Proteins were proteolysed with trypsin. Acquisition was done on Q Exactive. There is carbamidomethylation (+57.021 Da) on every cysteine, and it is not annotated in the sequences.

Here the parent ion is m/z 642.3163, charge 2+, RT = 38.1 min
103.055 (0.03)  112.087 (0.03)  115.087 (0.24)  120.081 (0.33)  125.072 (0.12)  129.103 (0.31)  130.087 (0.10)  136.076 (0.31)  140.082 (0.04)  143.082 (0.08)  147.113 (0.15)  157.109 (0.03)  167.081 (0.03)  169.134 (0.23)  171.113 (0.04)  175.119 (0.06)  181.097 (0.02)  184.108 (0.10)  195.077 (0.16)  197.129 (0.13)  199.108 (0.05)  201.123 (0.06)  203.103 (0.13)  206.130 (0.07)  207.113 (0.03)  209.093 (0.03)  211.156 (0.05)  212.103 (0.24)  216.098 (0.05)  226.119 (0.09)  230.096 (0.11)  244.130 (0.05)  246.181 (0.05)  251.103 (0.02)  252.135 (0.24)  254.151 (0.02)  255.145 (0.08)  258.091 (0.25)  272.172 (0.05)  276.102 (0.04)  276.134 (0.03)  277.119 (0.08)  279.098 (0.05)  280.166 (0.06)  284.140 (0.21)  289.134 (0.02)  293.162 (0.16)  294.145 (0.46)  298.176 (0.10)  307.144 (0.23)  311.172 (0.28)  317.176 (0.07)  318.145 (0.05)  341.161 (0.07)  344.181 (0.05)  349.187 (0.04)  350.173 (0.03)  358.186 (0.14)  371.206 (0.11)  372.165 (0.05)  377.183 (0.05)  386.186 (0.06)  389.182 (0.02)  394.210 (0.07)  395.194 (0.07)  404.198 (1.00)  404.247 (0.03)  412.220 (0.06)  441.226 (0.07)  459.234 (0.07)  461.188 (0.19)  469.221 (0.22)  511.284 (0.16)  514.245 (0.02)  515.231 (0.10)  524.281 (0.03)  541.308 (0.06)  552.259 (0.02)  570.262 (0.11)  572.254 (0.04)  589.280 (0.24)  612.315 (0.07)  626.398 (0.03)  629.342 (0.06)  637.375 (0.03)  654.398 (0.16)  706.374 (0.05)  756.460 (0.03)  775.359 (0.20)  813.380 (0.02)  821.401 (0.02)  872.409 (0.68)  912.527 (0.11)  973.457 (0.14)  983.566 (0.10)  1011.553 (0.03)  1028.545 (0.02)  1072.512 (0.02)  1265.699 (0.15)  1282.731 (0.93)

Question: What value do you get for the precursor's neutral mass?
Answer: Neutral mass = 2 × (m/z − 1.00728) = 1282.618 Da.

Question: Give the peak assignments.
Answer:
* 147.113 = y1 +K
* 307.144 = y2 +C
* 404.198 = y3 +P
* 589.280 = y5 +GQ
* 775.359 = y6 +W
* 872.409 = y7 +P
* 973.457 = y8 +T
* 212.103 = b2 +NP
* 311.172 = b3 +V
* 412.220 = b4 +T
* 129.103 = y1-H2O
* 130.087 = y1-NH3
* 289.134 = y2-H2O
* 386.186 = y3-H2O
* 514.245 = y4-H2O
* 515.231 = y4-NH3
* 572.254 = y5-NH3
* 195.077 = b2-NH3
* 293.162 = b3-H2O
* 294.145 = b3-NH3
* 394.210 = b4-H2O
* 395.194 = b4-NH3
* 184.108 = a2
* 280.166 = internal PVT-H2O
* 298.176 = internal PVT
* 341.161 = internal PWG
* 372.165 = internal WGQ
* 469.221 = internal PWGQ

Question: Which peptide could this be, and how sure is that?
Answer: NPVTPWGQPCK (99%)

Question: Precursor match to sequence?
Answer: The expected m/z is 642.3137, making the error +4.1 ppm.

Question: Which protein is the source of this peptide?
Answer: Large ribosomal subunit protein uL2 (rplB, A0A0B7GXP4, Treponema phagedenis), residues 243 to 253 (shared; other genes: 2).

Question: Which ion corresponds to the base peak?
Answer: m/z 404.198 = y3; the last 3 residues (PCK), charge 1+.

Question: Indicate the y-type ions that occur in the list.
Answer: y1, y2, y3, y5, y6, y7 and y8.